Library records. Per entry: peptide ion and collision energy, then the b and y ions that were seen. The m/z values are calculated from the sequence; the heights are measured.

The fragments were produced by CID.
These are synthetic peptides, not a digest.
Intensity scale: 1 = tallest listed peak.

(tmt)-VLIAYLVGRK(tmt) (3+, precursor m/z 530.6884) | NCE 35
    329.239 -- 0.23 (b1)
    344.737 -- 0.03 (y4^2+)
    376.276 -- 0.33 (y1)
    401.279 -- 0.05 (y5^2+)
    442.323 -- 0.15 (b2)
    482.811 -- 0.05 (y6^2+)
    518.329 -- 0.15 (y7^2+)
    555.407 -- 0.15 (b3)
    574.871 -- 0.18 (y8^2+)
    589.398 -- 0.08 (y3)
    607.895 -- 0.28 (b9^2+)
    626.444 -- 0.41 (b4)
    631.413 -- 1.00 (y9^2+)
    688.467 -- 0.05 (y4)
    789.507 -- 0.51 (b5)
    801.551 -- 0.03 (y5)
    902.591 -- 0.28 (b6)
    964.614 -- 0.03 (y6)
    1001.660 -- 0.05 (b7)
    1035.651 -- 0.03 (y7)

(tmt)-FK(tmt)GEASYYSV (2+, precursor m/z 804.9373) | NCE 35
    368.182 -- 0.02 (y3)
    377.239 -- 0.02 (b1)
    496.302 -- 0.10 (b5^2+)
    531.245 -- 0.06 (y4)
    539.818 -- 0.30 (b6^2+)
    618.277 -- 0.10 (y5)
    621.350 -- 0.71 (b7^2+)
    689.314 -- 0.31 (y6)
    702.882 -- 1.00 (b8^2+)
    734.497 -- 0.04 (b2)
    746.398 -- 0.64 (b9^2+)
    920.561 -- 0.05 (b4)
    991.598 -- 0.04 (b5)
    1078.630 -- 0.05 (b6)
    1232.636 -- 0.02 (y9)
    1241.693 -- 0.06 (b7)
    1404.756 -- 0.01 (b8)

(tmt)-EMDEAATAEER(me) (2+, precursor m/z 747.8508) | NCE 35
    318.177 -- 0.38 (y2)
    345.674 -- 0.05 (y6^2+)
    359.213 -- 0.25 (b1)
    447.220 -- 0.02 (y3)
    490.253 -- 0.09 (b2)
    503.228 -- 0.01 (y9^2+)
    518.257 -- 0.04 (y4)
    605.280 -- 1.00 (b3)
    619.305 -- 0.06 (y5)
    690.342 -- 0.11 (y6)
    734.323 -- 0.23 (b4)
    761.379 -- 0.28 (y7)
    805.360 -- 0.22 (b5)
    876.397 -- 0.25 (b6)
    890.421 -- 0.74 (y8)
    977.445 -- 0.14 (b7)
    1005.448 -- 0.16 (y9)
    1048.482 -- 0.10 (b8)
    1136.489 -- 0.36 (y10)
    1177.524 -- 0.61 (b9)
    1306.567 -- 0.28 (b10)

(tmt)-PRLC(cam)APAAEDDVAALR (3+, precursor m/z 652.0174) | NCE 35
    242.166 -- 0.04 (b2^2+)
    288.203 -- 0.03 (y2)
    298.708 -- 0.02 (b3^2+)
    359.240 -- 0.06 (y3)
    378.723 -- 0.11 (b4^2+)
    414.242 -- 0.15 (b5^2+)
    430.277 -- 0.15 (y4)
    462.768 -- 0.26 (b6^2+)
    483.324 -- 0.04 (b2)
    498.287 -- 0.50 (b7^2+)
    515.762 -- 0.04 (y10^2+)
    529.346 -- 0.85 (y5)
    533.805 -- 0.42 (b8^2+)
    564.288 -- 0.14 (y11^2+)
    596.408 -- 0.03 (b3)
    598.326 -- 0.49 (b9^2+)
    599.807 -- 0.05 (y12^2+)
    644.373 -- 0.29 (y6)
    655.840 -- 0.05 (b10^2+)
    713.353 -- 1.00 (b11^2+)
    736.364 -- 0.03 (y14^2+)
    756.439 -- 0.02 (b4)
    759.400 -- 0.38 (y7)
    762.888 -- 0.32 (b12^2+)
    798.406 -- 0.51 (b13^2+)
    814.415 -- 0.12 (y15^2+)
    827.476 -- 0.20 (b5)
    833.925 -- 0.38 (b14^2+)
    888.442 -- 0.22 (y8)
    890.467 -- 0.18 (b15^2+)
    959.479 -- 0.28 (y9)
    995.566 -- 0.07 (b7)
    1030.516 -- 0.10 (y10)
    1066.603 -- 0.05 (b8)
    1127.569 -- 0.17 (y11)
    1198.606 -- 0.02 (y12)
    1425.699 -- 0.01 (b11)

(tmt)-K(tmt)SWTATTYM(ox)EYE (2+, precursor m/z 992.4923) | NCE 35
    311.124 -- 0.02 (y2)
    440.166 -- 0.05 (y3)
    567.340 -- 0.08 (b6^2+)
    587.428 -- 0.10 (b1)
    617.863 -- 0.20 (b7^2+)
    674.460 -- 0.05 (b2)
    699.395 -- 0.30 (b8^2+)
    750.265 -- 0.03 (y5)
    772.913 -- 0.32 (b9^2+)
    837.434 -- 1.00 (b10^2+)
    851.313 -- 0.03 (y6)
    860.539 -- 0.13 (b3)
    918.966 -- 0.60 (b11^2+)
    952.360 -- 0.07 (y7)
    1023.398 -- 0.02 (y8)
    1032.624 -- 0.15 (b5)
    1124.445 -- 0.03 (y9)
    1133.672 -- 0.17 (b6)
    1234.720 -- 0.15 (b7)
    1397.783 -- 0.15 (b8)

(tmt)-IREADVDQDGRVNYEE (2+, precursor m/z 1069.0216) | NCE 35
    499.355 -- 0.02 (b2)
    578.812 -- 0.01 (b8^2+)
    612.760 -- 0.02 (y10^2+)
    628.398 -- 0.03 (b3)
    636.325 -- 0.02 (b9^2+)
    653.278 -- 0.01 (y5)
    699.435 -- 0.02 (b4)
    719.808 -- 0.04 (y12^2+)
    742.886 -- 0.05 (b11^2+)
    792.421 -- 0.03 (b12^2+)
    809.379 -- 0.02 (y6)
    814.462 -- 0.59 (b5)
    819.848 -- 0.02 (y14^2+)
    849.442 -- 0.09 (b13^2+)
    866.400 -- 0.95 (y7)
    897.898 -- 0.04 (y15^2+)
    913.530 -- 0.05 (b6)
    930.974 -- 0.08 (b14^2+)
    981.427 -- 0.12 (y8)
    995.495 -- 0.25 (b15^2+)
    1028.557 -- 1.00 (b7)
    1109.486 -- 0.38 (y9)
    1156.616 -- 0.07 (b8)
    1224.513 -- 0.02 (y10)
    1271.643 -- 0.73 (b9)
    1323.581 -- 0.28 (y11)
    1438.608 -- 0.01 (y12)
    1509.645 -- 0.02 (y13)

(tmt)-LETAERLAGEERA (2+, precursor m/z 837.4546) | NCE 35
    246.156 -- 0.03 (y2)
    375.199 -- 0.21 (y3)
    451.246 -- 0.01 (y8^2+)
    515.767 -- 0.02 (y9^2+)
    557.327 -- 0.02 (b8^2+)
    561.263 -- 0.04 (y5)
    585.838 -- 0.01 (b9^2+)
    601.810 -- 0.02 (y11^2+)
    632.300 -- 0.05 (y6)
    644.382 -- 0.04 (b4)
    650.359 -- 0.09 (b10^2+)
    714.880 -- 0.09 (b11^2+)
    745.384 -- 0.12 (y7)
    773.424 -- 0.27 (b5)
    792.931 -- 1.00 (b12^2+)
    901.485 -- 0.12 (y8)
    929.525 -- 0.06 (b6)
    1042.609 -- 0.04 (b7)
    1113.646 -- 0.04 (b8)
    1170.668 -- 0.04 (b9)
    1299.711 -- 0.40 (b10)
    1428.753 -- 0.11 (b11)

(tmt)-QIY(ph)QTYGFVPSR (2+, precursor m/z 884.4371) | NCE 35
    262.151 -- 0.02 (y2)
    331.685 -- 0.10 (y6^2+)
    358.229 -- 0.28 (b1)
    359.204 -- 0.65 (y3)
    458.272 -- 0.28 (y4)
    471.313 -- 0.21 (b2)
    605.341 -- 0.14 (y5)
    662.362 -- 0.56 (y6)
    714.343 -- 0.08 (b3)
    825.425 -- 0.33 (y7)
    842.401 -- 0.65 (b4)
    926.473 -- 0.21 (y8)
    943.449 -- 0.07 (b5)
    1054.532 -- 0.16 (y9)
    1106.512 -- 0.20 (b6)
    1163.534 -- 0.17 (b7)
    1297.561 -- 0.27 (y10)
    1310.602 -- 0.41 (b8)
    1409.670 -- 1.00 (b9)
    1410.645 -- 0.89 (y11)
    1593.755 -- 0.05 (b11)

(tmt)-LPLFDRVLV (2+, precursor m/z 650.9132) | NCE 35
    343.254 -- 0.11 (b1)
    479.790 -- 0.11 (y8^2+)
    535.832 -- 0.17 (b7^2+)
    592.374 -- 0.78 (b8^2+)
    601.367 -- 1.00 (y5)
    958.572 -- 0.11 (y8)

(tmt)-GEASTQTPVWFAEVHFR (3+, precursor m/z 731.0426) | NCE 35
    230.127 -- 0.05 (y3^2+)
    287.192 -- 0.02 (b1)
    322.187 -- 0.12 (y2)
    379.701 -- 0.03 (y6^2+)
    416.234 -- 0.07 (b2)
    459.246 -- 0.25 (y3)
    487.271 -- 0.17 (b3)
    546.275 -- 0.41 (y8^2+)
    558.315 -- 0.25 (y4)
    574.303 -- 0.18 (b4)
    595.809 -- 0.07 (y9^2+)
    675.351 -- 0.16 (b5)
    687.357 -- 0.41 (y5)
    694.859 -- 0.27 (y11^2+)
    758.394 -- 0.67 (y6)
    803.410 -- 0.42 (b6)
    809.412 -- 0.02 (y13^2+)
    852.928 -- 0.01 (y14^2+)
    888.447 -- 0.05 (y15^2+)
    904.457 -- 1.00 (b7)
    905.463 -- 0.93 (y7)
    935.470 -- 0.26 (b15^2+)
    1001.510 -- 0.02 (b8)
    1009.004 -- 0.11 (b16^2+)
    1091.542 -- 0.45 (y8)
    1100.578 -- 0.43 (b9)
    1190.611 -- 0.09 (y9)
    1286.658 -- 0.08 (b10)
    1287.663 -- 0.40 (y10)
    1388.711 -- 0.05 (y11)
    1433.726 -- 0.01 (b11)
    1732.874 -- 0.01 (b14)

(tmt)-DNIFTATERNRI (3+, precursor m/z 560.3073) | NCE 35
    279.677 -- 0.25 (y4^2+)
    402.246 -- 0.50 (y3)
    459.240 -- 0.25 (b2)
    554.299 -- 0.50 (y9^2+)
    572.324 -- 1.00 (b3)
    639.338 -- 0.25 (b9^2+)
    667.862 -- 0.75 (y11^2+)
    696.359 -- 0.25 (b10^2+)
    719.393 -- 0.50 (b4)